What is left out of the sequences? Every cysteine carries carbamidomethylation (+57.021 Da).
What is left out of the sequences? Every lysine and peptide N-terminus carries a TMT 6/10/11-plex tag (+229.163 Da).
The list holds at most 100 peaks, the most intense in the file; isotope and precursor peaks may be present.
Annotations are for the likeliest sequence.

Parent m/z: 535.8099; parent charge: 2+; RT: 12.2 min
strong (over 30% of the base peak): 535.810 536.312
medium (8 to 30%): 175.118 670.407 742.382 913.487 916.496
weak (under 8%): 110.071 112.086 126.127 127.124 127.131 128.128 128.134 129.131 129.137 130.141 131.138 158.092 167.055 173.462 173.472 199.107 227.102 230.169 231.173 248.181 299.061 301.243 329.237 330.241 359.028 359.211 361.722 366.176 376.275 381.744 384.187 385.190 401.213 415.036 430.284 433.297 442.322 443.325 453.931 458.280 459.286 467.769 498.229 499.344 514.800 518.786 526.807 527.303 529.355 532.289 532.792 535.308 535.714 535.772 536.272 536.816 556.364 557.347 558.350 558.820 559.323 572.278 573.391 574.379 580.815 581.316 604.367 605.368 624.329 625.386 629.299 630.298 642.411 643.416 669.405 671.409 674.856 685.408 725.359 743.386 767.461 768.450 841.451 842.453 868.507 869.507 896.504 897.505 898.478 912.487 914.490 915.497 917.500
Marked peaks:
y1 +R 175.118
y3 +PE 401.213
y5 +GN 572.278
y6 +G 629.299
y7 +L 742.382
b1 +V 329.237
b2 +L 442.322
b3 +G 499.344
b4 +G 556.364
b5 +N 670.407
b6 +P 767.461
b7 +E 896.504
y1-17 158.092
y3-17 384.187
y4-17 498.229
y7-17 725.359
a1 301.243
a5 642.411
a7 868.507
prec-18(2+) 526.807
prec(2+) 535.810
immonium R-17 112.086
tag ion 230.169
tag reporter 126.127
tag reporter 127.124
tag reporter 127.131
tag reporter 128.128
tag reporter 128.134
tag reporter 129.131
tag reporter 129.137
tag reporter 130.141
tag reporter 131.138
tag ion isotope 231.173
b1 isotope 330.241
y3-17 isotope 385.190
b2 isotope 443.325
prec(2+) isotope 536.312
prec(2+) 2nd isotope 536.816
y6 isotope 630.298
a5 isotope 643.416
b5 isotope 671.409
y7 isotope 743.386
a7 isotope 869.507
b7 isotope 897.505
Candidate peptides:
  VLGGNPER, almost certain
Chemical formula: C43[13C]4H80N13[15N]O14 | Matched intensity: 74% | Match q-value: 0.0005 | Protein's organism: Chaetomium thermophilum | Order taken from the database: none

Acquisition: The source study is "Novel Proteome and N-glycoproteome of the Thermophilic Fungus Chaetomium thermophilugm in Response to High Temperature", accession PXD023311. The specimen is from Thermochaetoides thermophila. Sample conditions: strain: CGMCC 3.17990; material: mycelium; medium: CCM medium; time: 3 days growth; temperature: 30, 50 and 55 °C mixed in one TMT set; fraction: 2. Proteins were proteolysed with trypsin. MS2 spectra: HCD, acquired on Q Exactive Plus.